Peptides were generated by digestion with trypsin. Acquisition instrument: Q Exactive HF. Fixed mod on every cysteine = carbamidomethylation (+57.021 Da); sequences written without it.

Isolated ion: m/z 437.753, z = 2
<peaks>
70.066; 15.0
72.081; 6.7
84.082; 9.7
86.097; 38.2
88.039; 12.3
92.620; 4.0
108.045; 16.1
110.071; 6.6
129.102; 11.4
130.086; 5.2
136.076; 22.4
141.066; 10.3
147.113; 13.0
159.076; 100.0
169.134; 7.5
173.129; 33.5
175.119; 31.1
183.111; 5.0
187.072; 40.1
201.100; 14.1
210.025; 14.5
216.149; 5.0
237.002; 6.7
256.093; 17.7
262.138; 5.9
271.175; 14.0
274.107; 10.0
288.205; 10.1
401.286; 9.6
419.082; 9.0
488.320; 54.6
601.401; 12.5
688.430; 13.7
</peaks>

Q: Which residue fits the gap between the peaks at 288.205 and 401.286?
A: Gap: 113.081 | Match: leucine or isoleucine (L/I) | Residue mass: 113.084

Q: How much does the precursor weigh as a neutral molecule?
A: The value is 873.491 Da, the product of (m/z − 1.00728) and 2.

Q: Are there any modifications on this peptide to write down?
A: No.

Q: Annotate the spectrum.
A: 175.119: y1 +R, 288.205: y2 +I, 401.286: y3 +I, 488.320: y4 +S, 601.401: y5 +L, 688.430: y6 +S, 187.072: b2 +DA, 274.107: b3 +S, 271.175: y2-NH3, 256.093: b3-H2O, 88.039: a1, 159.076: a2, 86.097: Imm-L/I

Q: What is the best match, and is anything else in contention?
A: DASLSIIR
P(correct): 0.99
Other possibilities: none in contention

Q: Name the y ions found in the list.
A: y1, y2, y3, y4, y5 and y6.

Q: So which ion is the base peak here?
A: That's a2 at m/z 159.076, in other words the first 2 residues (DA), charge 1+, minus CO.

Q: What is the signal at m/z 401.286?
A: That's y3 at m/z 401.286, in other words the last 3 residues (IIR), charge 1+.